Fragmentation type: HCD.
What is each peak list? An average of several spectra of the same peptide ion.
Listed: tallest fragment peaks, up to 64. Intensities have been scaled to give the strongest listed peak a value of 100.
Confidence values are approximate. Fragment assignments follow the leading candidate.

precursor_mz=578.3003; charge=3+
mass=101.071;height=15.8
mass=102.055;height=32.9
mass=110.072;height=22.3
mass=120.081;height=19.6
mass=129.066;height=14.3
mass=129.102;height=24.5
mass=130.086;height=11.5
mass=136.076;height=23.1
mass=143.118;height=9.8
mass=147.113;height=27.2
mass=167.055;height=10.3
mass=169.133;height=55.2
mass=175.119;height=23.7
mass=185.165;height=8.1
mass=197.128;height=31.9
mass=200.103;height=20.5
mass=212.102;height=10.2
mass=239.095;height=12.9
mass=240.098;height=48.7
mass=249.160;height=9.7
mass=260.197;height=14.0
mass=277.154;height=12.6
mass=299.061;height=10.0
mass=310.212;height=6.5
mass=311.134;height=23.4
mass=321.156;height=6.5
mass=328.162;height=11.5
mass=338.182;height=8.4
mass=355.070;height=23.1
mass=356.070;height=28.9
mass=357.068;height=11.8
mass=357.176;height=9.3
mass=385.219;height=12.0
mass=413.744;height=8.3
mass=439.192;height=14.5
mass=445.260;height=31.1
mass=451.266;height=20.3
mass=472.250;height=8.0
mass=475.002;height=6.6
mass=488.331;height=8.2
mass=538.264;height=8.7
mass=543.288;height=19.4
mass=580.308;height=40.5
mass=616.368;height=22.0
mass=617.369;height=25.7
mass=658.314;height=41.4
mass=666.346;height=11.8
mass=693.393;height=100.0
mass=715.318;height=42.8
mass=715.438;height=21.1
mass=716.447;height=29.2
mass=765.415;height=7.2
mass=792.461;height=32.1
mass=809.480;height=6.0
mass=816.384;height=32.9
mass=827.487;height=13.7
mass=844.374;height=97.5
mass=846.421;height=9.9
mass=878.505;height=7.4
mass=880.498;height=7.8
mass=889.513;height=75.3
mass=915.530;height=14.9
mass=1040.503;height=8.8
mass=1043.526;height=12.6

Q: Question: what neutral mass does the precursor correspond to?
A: The value is 1731.879 Da, the product of (m/z − 1.00728) and 3.

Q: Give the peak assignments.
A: 175.119: y1 | 338.182: y2 | 451.266: y3 | 580.308: y4 | 693.393: y5 | 792.461: y6 | 889.513: y7 | 445.260: y7 2+ | 385.219: b3 | 472.250: b4 | 543.288: b5 | 658.314: b6 | 844.374: b8 | 1040.503: b10 | 321.156: y2-NH3 | 816.384: a8 | 169.133: internal-PV-CO | 197.128: internal-PV | 249.160: internal-IY-CO | 277.154: internal-IY | 310.212: internal-PVL | 102.055: imm E | 136.076: imm Y

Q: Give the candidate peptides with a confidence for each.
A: {"RIDSADGEPVLEIYR": "99%"}

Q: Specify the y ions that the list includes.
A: y1, y2, y3, y4, y5, y6 and y7.